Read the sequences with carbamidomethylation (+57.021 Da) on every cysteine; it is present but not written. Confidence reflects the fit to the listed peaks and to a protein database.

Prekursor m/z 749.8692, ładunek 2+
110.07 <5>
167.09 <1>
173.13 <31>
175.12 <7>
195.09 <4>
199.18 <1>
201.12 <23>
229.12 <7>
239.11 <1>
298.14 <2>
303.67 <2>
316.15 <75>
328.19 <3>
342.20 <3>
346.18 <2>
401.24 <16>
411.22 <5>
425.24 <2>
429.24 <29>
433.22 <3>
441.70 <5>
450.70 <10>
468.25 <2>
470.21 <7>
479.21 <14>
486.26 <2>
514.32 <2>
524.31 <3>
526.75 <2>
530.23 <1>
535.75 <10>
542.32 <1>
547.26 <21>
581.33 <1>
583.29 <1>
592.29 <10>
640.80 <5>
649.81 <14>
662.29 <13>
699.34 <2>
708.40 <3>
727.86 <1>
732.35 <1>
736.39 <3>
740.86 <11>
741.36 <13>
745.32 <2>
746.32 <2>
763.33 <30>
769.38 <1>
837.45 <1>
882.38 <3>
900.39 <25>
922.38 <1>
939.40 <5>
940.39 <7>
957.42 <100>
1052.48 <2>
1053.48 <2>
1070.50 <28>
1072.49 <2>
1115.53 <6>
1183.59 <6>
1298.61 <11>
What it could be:
#1 TVDIIGHTDNSGNR [50%]
#2 TVDLIGHTDNSGNR [50%]
Assignments for the first candidate: imm. H (110.07) | int(GH-CO) (167.09) | a2 (173.13) | y1 (175.12) | int(GH) (195.09) | b2 (201.12) | int(DI) (229.12) | int(HT) (239.11) | b3-H2O (298.14) | b3 (316.15) | int(VDI) (328.19) | int(DII) (342.20) | y3 (346.18) | a4 (401.24) | b4-H2O (411.22) | b4 (429.24) | y4 (433.22) | y8-H2O(2+) (441.70) | y8(2+) (450.70) | y9-H2O(2+) (470.21) | y9(2+) (479.21) | a5 (514.32) | b5-H2O (524.31) | y10-H2O(2+) (526.75) | y5-NH3 (530.23) | y10(2+) (535.75) | b5 (542.32) | y5 (547.26) | b6-H2O (581.33) | y11-H2O(2+) (583.29) | y11(2+) (592.29) | y12-H2O(2+) (640.80) | y12(2+) (649.81) | y6 (662.29) | a7 (708.40) | b7 (736.39) | prec-H2O(2+) (740.86) | prec-NH3(2+) (741.36) | y7-H2O (745.32) | y7 (763.33) | b8 (837.45) | y8-H2O (882.38) | y8 (900.39) | y9-H2O (939.40) | y9-NH3 (940.39) | y9 (957.42) | y10-H2O (1052.48) | y10-NH3 (1053.48) | y10 (1070.50) | y11 (1183.59) | y12 (1298.61)

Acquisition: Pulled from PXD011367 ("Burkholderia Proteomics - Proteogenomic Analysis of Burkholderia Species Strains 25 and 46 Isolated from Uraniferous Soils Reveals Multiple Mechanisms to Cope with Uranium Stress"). Source organism: Burkholderia sp. H5.7(2011). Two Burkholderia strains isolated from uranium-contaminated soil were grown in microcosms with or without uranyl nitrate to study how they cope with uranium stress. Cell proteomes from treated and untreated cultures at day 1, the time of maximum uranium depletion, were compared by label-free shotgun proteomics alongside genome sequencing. The sample: strain: SRS-46; genome: SAMN08567954; material: cells; treatment: untreated (no uranium); dose: 0 µM uranium; time: 1 day; medium: 4 M medium with 0.04% yeast extract. Protein digestion was performed with trypsin. Mass spectrometer used: Q Exactive.